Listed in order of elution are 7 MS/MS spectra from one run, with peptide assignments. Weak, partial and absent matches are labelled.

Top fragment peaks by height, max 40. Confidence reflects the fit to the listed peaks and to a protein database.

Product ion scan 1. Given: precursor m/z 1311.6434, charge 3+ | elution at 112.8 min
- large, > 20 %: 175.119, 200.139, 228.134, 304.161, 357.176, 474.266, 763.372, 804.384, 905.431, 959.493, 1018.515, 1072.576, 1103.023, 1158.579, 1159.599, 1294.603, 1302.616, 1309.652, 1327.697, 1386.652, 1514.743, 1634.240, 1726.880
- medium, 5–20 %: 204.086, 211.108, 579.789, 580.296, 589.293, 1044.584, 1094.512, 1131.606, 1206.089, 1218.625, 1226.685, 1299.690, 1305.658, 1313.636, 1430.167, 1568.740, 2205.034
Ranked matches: {"RPSFSSTPVISPAPNSTPANSNTNSNSSLITSQDAVER picked at isotope +2": "90%"}
Theoretical neutral mass: 3929.8991 Da; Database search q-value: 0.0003; Protein match: Protein strawberry notch homolog 1 (SBNO1, A3KN83); Order not fixed by the main ion series: R1-T7, P8-V9, P12-A13, P14-T17, P18-N26, S32-Q33, A35-V36
Assigned peaks: 175.12 -> y1 +R | 304.16 -> y2 +E | 474.27 -> y4 +AV | 589.29 -> y5 +D | 804.38 -> y7 +SQ | 905.43 -> y8 +T | 1018.52 -> y9 +I | 1131.61 -> y10 +L | 1218.63 -> y11 +S | 1305.66 -> y12 +S | 2205.03 -> y21 | 1103.02 -> y21^2 | 1302.62 -> y25^2 | 1386.65 -> y27^2 +PA | 1430.17 -> y28^2 +S | 763.37 -> b7 | 959.49 -> b9 +PV | 1072.58 -> b10 +I | 1159.60 -> b11 +S | 1327.70 -> b13 +PA | 1726.88 -> b17 | 1313.64 -> b26^2 | 1094.51 -> y21-NH3^2 | 1044.58 -> a10 | 357.18 -> internal STPA

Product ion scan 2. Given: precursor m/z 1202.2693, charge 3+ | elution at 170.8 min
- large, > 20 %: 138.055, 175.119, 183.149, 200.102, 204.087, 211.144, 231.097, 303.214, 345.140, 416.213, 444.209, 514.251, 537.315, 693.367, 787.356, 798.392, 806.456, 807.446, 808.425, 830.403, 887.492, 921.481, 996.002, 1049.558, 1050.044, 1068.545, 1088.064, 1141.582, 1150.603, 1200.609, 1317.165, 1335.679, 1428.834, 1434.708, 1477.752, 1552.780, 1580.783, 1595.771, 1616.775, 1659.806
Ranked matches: {"TENVFVDEPLIHATTYIPLM(+15.99)DNADSSPVVDKR picked at isotope +2": "60%"}
Assigned peaks: 175.12 -> y1 +R | 303.21 -> y2 +K | 887.49 -> y8 | 1659.81 -> y15 | 830.40 -> y15^2 | 231.10 -> b2 +TE | 345.14 -> b3 +N | 444.21 -> b4 +V | 787.36 -> b7-H2O | 1068.55 -> b19-H2O^2 | 416.21 -> a4

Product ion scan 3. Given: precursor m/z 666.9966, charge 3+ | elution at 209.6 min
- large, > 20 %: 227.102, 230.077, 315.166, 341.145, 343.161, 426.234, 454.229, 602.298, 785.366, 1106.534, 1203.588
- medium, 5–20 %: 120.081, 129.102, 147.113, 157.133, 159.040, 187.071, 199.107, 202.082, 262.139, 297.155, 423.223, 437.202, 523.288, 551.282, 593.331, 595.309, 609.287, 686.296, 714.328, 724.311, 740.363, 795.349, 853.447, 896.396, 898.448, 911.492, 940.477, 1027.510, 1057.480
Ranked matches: {"(+43.01)-DAIPENLPPLTADFAEDK": "90%"}
Theoretical neutral mass: 1997.9582 Da; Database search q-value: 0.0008; Protein match: Albumin (ALB, P02769); Order not fixed by the main ion series: P4-L7, P9-L10, F14-E16
Assigned peaks: 147.11 -> y1 +K | 262.14 -> y2 +D | 609.29 -> y5 +FAE | 724.31 -> y6 +D | 795.35 -> y7 +A | 896.40 -> y8 +T | 1106.53 -> y10 +PL | 1203.59 -> y11 +P | 602.30 -> y11^2 | 159.04 -> b1 +(+43.01)-D | 230.08 -> b2 +A | 343.16 -> b3 +I | 129.10 -> y1-H2O | 202.08 -> a2 | 315.17 -> a3 | 187.07 -> internal AD | 199.11 -> internal PE-CO | 227.10 -> internal PE | 341.15 -> internal PEN | 454.23 -> internal IPEN | 551.28 -> internal PENLP | 595.31 -> internal PPLTAD | 120.08 -> immonium F

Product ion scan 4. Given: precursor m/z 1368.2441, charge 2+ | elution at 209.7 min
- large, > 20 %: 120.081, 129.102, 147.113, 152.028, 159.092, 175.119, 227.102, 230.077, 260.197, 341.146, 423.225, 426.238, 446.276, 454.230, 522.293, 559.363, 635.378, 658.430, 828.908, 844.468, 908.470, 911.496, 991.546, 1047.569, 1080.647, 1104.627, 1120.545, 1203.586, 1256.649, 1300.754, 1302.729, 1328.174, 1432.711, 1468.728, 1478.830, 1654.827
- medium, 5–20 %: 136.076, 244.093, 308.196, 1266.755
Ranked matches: {"VQSLVDTIREDPDSVPPIDVLWIK picked at isotope +1": "90%"}
Theoretical neutral mass: 2733.4589 Da; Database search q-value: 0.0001; Protein match: Sulfiredoxin-1 (SRXN1, Q9BYN0); Order not fixed by the main ion series: V1-D11, P12-D13, S14-V15, P16-D19
Assigned peaks: 147.11 -> y1 +K | 260.20 -> y2 +I | 446.28 -> y3 +W | 559.36 -> y4 +L | 658.43 -> y5 +V | 1080.65 -> y9 | 1266.76 -> y11 +SV | 1478.83 -> y13 +PD | 1256.65 -> b11 | 1468.73 -> b13 +PD | 1654.83 -> b15 +SV | 129.10 -> y1-H2O | 308.20 -> internal PPI | 423.23 -> internal PPID | 522.29 -> internal PPIDV | 635.38 -> internal PPIDVL | 159.09 -> immonium W

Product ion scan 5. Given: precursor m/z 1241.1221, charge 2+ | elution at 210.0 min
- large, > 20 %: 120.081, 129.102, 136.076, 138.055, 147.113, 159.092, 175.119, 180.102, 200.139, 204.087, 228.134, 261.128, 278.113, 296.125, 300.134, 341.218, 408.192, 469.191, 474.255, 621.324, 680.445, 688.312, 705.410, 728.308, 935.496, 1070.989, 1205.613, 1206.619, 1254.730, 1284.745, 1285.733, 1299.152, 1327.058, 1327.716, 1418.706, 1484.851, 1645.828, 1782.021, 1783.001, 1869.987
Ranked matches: {"LM(+15.99)FVNDVNLENSSLEEAVEALK picked at isotope +1": "55%"}
Assigned peaks: 147.11 -> y1 +K | 1418.71 -> y13 | 1645.83 -> y15 +NL | 261.13 -> b2 +LM(+15.99) | 408.19 -> b3 +F | 129.10 -> y1-H2O | 120.08 -> immonium F

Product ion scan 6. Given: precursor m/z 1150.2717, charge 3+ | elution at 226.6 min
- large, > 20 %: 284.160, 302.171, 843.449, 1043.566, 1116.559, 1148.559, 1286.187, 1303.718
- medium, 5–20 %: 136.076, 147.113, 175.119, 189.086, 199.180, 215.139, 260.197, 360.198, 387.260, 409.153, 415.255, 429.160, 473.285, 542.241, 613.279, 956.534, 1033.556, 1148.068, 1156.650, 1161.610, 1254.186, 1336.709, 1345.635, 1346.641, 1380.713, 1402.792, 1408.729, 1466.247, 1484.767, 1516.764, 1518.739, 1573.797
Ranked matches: {"STLITDGSTPINLFNTAFGLLGM(+15.99)GPEGQPLGRR picked at isotope +2": "85%"}
Theoretical neutral mass: 3445.7664 Da; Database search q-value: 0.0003; Protein match: Major vault protein (MVP, Q14764); Order not fixed by the main ion series: S1-T2, G7-S8, P10-R32
Assigned peaks: 175.12 -> y1 +R | 1286.19 -> y24^2 | 1336.71 -> y25^2 +T | 1408.73 -> y27^2 +GS | 1466.25 -> y28^2 +D | 1516.76 -> y29^2 +T | 189.09 -> b2 +ST | 302.17 -> b3 +L | 415.26 -> b4 +I | 1254.19 -> y24-CH4SO^2 | 1484.77 -> y29-CH4SO^2 | 284.16 -> b3-H2O | 387.26 -> a4

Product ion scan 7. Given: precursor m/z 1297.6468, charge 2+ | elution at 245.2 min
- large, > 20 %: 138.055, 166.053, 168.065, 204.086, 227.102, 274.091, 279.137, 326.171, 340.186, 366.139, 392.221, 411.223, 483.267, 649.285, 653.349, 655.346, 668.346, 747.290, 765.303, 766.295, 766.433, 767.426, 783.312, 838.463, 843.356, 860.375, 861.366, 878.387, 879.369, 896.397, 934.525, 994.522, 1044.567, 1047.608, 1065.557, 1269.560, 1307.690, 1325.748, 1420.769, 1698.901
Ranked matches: {"YTNSSTEIPEFPIAPEIALELLM(+15.99)": "90%"}
Theoretical neutral mass: 2593.2873 Da; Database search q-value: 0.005; Protein match: Elongin-C (ELOC, Q15369); Order not fixed by the main ion series: Y1-E7, P9-F11, P12-A14, P15-E20
Assigned peaks: 166.05 -> y1 +M(+15.99) | 279.14 -> y2 +L | 392.22 -> y3 +L | 1044.57 -> y9 | 1325.75 -> y12 +PIA | 1698.90 -> y15 +PEF | 783.31 -> b7 | 896.40 -> b8 +I | 1269.56 -> b11 +PEF | 765.30 -> b7-H2O | 766.30 -> b7-NH3 | 878.39 -> b8-H2O | 879.37 -> b8-NH3 | 340.19 -> internal EIP | 411.22 -> internal IAPE | 653.35 -> internal PEIALE | 655.35 -> internal PEFPIA

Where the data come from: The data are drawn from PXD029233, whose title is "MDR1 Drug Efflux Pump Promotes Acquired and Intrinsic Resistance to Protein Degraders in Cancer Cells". The sample material stems from Homo sapiens. The sample was digested using trypsin. Fragmentation used: HCD.